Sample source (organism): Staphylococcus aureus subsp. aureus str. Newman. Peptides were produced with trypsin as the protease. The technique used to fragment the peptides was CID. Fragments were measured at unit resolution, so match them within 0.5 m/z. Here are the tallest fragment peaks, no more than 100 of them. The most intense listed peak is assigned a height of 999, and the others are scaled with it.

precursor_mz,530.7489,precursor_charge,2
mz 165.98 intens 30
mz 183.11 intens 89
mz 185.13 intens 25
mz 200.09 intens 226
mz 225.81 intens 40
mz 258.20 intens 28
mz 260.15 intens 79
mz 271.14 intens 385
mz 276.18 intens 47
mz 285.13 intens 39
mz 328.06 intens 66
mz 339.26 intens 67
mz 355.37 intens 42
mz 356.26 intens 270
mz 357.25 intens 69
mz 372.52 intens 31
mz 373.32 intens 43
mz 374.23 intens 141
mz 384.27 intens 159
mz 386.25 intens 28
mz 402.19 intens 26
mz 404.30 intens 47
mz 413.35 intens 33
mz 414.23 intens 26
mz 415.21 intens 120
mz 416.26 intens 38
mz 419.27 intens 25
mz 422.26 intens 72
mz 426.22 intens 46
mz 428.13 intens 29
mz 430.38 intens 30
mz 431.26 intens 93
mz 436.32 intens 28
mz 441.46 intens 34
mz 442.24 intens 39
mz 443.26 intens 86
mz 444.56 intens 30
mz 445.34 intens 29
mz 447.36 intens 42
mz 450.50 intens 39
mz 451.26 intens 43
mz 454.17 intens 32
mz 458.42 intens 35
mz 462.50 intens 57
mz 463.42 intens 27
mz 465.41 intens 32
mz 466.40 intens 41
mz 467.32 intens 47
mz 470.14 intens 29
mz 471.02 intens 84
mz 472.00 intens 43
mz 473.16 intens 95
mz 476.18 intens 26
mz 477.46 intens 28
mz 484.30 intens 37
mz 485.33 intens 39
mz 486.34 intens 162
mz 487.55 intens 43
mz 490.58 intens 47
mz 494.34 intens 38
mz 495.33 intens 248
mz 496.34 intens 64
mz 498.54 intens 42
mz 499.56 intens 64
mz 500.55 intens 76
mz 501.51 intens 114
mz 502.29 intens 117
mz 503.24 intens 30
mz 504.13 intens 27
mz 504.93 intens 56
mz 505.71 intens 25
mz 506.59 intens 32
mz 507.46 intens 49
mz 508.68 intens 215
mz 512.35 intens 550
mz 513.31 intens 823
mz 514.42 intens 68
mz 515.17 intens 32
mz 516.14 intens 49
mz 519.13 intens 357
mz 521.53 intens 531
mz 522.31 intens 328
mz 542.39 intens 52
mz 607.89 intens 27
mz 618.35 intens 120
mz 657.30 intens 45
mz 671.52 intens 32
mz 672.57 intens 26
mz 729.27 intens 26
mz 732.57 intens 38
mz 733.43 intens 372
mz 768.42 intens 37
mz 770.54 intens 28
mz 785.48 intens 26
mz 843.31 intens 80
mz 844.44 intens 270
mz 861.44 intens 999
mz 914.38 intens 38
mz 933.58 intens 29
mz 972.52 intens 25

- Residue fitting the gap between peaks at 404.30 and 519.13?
  The observed gap, 114.83, agrees with the residue mass of aspartate (D), 115.03.

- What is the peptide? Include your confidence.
  AQQDVDQEK, 0.99

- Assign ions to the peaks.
  y2 = 276.18, y3 = 404.30, y4 = 519.13, y5 = 618.35, y6 = 733.43, y7 = 861.44, y7++ = 431.26, y8++ = 495.33, b2 = 200.09, b4 = 443.26, b5 = 542.39, b6 = 657.30, b7 = 785.48, b8 = 914.38, y2-H2O = 258.20, y3-H2O = 386.25, y4-NH3 = 502.29, y7-NH3 = 844.44, y8-H2O++ = 486.34, b2-NH3 = 183.11, b4-NH3 = 426.22, b7-NH3 = 768.42, a4 = 415.21, precursor-H2O++ = 521.53, y4-NH3 iso1 = 503.24

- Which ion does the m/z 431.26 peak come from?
  At m/z 431.26 the ion is y7++, which denotes the last 7 residues (QDVDQEK), charge 2+.

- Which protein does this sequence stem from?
  Signal recognition particle protein (ffh, A0A0H3K7R7), residues 308 to 316.

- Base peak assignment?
  Assignment for m/z 861.44: y7, i.e. the last 7 residues (QDVDQEK), charge 1+.